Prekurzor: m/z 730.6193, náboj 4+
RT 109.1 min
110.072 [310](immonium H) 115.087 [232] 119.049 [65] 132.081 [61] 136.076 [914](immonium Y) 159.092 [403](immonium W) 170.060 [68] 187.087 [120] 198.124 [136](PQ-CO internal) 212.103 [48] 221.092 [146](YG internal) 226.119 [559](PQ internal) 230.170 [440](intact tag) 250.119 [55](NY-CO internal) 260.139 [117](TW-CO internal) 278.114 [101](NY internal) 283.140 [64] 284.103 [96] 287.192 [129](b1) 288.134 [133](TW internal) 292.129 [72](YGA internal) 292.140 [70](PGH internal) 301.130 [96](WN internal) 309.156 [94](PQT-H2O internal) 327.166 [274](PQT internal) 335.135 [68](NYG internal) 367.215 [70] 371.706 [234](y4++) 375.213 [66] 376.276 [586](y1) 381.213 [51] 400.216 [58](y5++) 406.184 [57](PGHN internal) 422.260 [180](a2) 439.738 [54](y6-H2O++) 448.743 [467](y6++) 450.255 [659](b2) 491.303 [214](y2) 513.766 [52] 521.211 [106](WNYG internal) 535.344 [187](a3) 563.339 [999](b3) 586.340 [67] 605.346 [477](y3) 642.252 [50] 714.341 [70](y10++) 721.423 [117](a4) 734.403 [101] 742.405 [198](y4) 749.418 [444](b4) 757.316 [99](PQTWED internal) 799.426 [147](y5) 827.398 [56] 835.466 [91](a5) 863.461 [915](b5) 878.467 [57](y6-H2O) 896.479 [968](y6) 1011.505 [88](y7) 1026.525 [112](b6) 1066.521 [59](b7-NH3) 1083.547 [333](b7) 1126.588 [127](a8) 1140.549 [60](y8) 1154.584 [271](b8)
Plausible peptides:
1) (+229.16)-GYIWNYGAIPQTWEDPGHNDK(+229.16) (almost certain, 99%)
Monoisotopic mass: 2918.4393 Da
Error: +3.0 ppm
Bond coverage: 17 of 20
Observed mass: 2918.448 Da

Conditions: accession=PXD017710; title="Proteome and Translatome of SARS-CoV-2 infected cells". Taxonomy: Homo sapiens. Sample details: run type: fraction series; material: cells; fraction: 5. The protein sample was treated with trypsin for digestion. Fragmentation: HCD; instrument: Q Exactive HF.